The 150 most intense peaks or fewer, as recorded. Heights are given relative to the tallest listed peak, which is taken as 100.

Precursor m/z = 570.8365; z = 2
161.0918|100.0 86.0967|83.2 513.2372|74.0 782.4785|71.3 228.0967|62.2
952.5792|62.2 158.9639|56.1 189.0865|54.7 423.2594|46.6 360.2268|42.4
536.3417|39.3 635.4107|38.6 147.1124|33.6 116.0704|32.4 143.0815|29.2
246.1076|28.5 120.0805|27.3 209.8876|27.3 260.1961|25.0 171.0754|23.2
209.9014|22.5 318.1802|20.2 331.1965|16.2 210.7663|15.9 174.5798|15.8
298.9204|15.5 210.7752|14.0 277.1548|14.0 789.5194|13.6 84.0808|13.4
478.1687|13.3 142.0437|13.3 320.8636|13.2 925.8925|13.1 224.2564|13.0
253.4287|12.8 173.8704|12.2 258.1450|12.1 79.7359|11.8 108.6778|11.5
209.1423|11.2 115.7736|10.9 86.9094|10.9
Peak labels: 147.11 y1 | 260.20 y2 | 423.26 y3 | 536.34 y4 | 635.41 y5 | 782.48 y6 | 952.58 y8 | 189.09 b2 | 246.11 b3 | 171.08 b2-H2O | 228.10 b3-H2O | 161.09 a2 | 258.15 internal-SGL | 277.15 internal-IY | 318.18 internal-GLF | 360.23 internal-LFV | 84.08 K-NH3 immonium | 86.10 L/I immonium | 120.08 F immonium
Peptide call: TSGLFVIYLK
Confidence: very strong, 99%
Competing matches: none in contention
Molecular formula: C56H89N11O14
Calculated monoisotopic mass: 1139.6590 Da
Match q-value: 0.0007
Protein match: Putative Surface associated S-layer protein (NCAV_0187, A0A2K5AP30)
Protein positions: 105-114
Taxon: Candidatus Nitrosocaldus
Neutral mass: 1139.658 Da
Cleavage: one end was not made by the enzyme

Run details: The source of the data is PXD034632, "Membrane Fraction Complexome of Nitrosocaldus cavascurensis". The sample analysed here came from Candidatus Nitrosocaldus cavascurensis. Recorded for this sample: material: cell membrane fraction; medium: freshwater medium with 1 mM ammonium chloride and 1 mM pyruvate; setting: bioreactor batch culture at 68 °C, pH 7.0; extract: n-dodecyl-beta-D-maltoside solubilized membrane proteins, blue-native PAGE gel bands. Proteins were digested with trypsin. The experiment used Q Exactive HF as its mass spectrometer. Multiply charged fragments may be listed at their singly charged m/z, since the data were charge-deconvoluted.